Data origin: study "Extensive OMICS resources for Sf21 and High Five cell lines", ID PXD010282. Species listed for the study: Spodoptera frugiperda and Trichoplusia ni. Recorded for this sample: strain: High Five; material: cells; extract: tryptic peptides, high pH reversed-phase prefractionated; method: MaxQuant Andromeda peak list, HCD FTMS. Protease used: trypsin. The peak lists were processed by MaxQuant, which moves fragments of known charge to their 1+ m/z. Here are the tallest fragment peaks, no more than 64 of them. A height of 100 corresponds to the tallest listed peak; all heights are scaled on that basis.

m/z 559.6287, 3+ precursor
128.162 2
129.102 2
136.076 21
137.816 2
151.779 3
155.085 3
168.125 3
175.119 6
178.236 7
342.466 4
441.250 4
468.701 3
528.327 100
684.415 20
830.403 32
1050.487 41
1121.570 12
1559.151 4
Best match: LTRDETNYGVPQKR
How sure: probable, 90%
Cleavages seen: 5 of 13; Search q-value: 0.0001; Precursor neutral mass: 1675.864 Da; Residues whose order the peaks leave open: L1-N7, P11-K13
Fragment matches: 175.119 y1; 528.327 y4; 684.415 y6; 830.403 b7; 1050.487 b9; 136.076 imm(Y)